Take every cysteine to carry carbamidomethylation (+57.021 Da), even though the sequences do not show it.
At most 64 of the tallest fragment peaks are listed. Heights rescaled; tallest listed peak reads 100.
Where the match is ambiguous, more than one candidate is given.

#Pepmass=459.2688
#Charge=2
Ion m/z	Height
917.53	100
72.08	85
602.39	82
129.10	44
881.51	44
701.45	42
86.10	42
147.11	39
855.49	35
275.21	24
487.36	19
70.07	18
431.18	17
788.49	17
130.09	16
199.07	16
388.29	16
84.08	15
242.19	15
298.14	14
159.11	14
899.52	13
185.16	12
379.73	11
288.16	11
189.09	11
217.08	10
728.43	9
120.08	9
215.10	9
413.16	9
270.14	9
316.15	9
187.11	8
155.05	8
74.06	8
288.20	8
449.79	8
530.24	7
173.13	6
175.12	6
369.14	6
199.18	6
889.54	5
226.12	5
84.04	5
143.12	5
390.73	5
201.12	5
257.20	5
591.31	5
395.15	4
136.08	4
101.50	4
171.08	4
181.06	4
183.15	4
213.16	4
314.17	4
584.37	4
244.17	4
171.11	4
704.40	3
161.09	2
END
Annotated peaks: 147.11: y1; 275.21: y2; 388.29: y3; 487.36: y4; 602.39: y5; 701.45: y6; 788.49: y7; 217.08: b2; 316.15: b3; 431.18: b4; 530.24: b5; 129.10: y1-H2O; 130.09: y1-NH3; 257.20: y2-H2O; 584.37: y5-H2O; 199.07: b2-H2O; 298.14: b3-H2O; 413.16: b4-H2O; 189.09: a2; 288.16: a3; 917.53: precursor; 159.11: int SV-CO; 185.16: int VL-CO; 187.11: int SV; 213.16: int VL; 215.10: int VD; 242.19: int LK; 314.17: int VDV; 72.08: immonium V; 74.06: immonium T; 84.08: immonium K-NH3; 86.10: immonium L/I
Best candidate: [Formyl]-TSVDVLKK (confidence 0.75); T[Formyl]SVDVLKK (confidence 0.15)

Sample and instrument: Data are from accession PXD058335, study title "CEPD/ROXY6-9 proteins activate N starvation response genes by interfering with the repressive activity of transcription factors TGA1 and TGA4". The sample derives from Arabidopsis thaliana. Sample details: strain: Col-0; material: root; treatment: biotin 150 µM, 1 h; extract: streptavidin pull-down of biotinylated proteins. The protease here was trypsin. Acquisition instrument: Q Exactive HF. Fragments with a clear isotope pattern were recalculated as singly charged ions.